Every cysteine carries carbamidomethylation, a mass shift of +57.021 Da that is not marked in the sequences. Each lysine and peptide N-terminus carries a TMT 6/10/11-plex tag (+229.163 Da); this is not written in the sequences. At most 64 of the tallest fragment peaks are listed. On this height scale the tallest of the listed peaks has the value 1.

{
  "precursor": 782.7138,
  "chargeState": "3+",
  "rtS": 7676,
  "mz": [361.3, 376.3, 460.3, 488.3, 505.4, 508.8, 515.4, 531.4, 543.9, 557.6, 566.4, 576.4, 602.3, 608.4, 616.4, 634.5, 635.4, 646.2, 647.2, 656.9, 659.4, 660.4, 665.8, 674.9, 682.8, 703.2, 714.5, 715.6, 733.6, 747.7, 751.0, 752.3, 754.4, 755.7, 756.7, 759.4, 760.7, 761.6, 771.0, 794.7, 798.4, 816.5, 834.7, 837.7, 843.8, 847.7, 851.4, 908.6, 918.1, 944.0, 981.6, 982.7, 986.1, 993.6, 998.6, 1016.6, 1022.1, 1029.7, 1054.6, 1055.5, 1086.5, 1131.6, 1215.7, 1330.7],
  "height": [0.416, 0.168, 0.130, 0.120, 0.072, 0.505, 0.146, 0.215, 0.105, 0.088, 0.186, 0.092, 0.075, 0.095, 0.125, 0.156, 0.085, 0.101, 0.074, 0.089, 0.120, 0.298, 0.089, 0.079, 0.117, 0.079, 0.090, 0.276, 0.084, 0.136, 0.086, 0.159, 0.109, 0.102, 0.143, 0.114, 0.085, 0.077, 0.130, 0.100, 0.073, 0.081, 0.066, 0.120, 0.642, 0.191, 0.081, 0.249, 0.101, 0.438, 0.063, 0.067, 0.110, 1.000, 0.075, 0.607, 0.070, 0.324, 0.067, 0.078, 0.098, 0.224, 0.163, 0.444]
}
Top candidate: VSWIQGEGEDPCVEAVGER
Chance of being right: 99%
Molecular formula: C97[13C]4H157N26[15N]O35S; Precursor error: +1.5 ppm; Explained intensity: 67%; Bonds covered: 13 of 18; Protein: Chondroitin sulfate glucuronyltransferase (CHPF2, Q9P2E5); Protein positions: 31-49; Measured neutral mass: 2345.120 Da
Fragment annotation: 361.3 y(3), 460.3 y(4) or y(8)++, 508.8 y(9)++, 531.4 y(5), 566.4 y(10)++, 602.3 b(3), 608.4 b(9)++, 656.9 b(10)-H2O++, 659.4 y(12)++, 660.4 y(6), 665.8 b(10)++, 714.5 b(11)++, 715.6 b(4), 752.3 y(14)++, 759.4 y(7), 794.7 b(12)++, 816.5 y(15)++, 843.8 b(13)++ or b(5), 908.6 b(14)++, 944.0 b(15)++, 993.6 b(16)++, 998.6 y(9)-H2O, 1016.6 y(9), 1022.1 b(17)++, 1029.7 b(7), 1086.5 b(18)++ or b(8), 1131.6 y(10), 1215.7 b(9), 1330.7 b(10)

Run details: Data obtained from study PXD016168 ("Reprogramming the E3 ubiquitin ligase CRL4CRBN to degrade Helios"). Sample source (organism): Homo sapiens. Experimental condition: run type: fraction series; strain: Jurkat; material: cells; health: T-cell acute lymphoblastic leukemia cell line; time: 4 hours; tmt channels: vehicle (DMSO) x3, ALV1 1 µM, ALV2 1 µM; fraction: 13. The peptides come from proteins digested with trypsin. The fragmentation method was CID, and the measurements were made on Orbitrap Fusion Lumos. Fragments were measured at unit resolution, so match them within 0.5 m/z.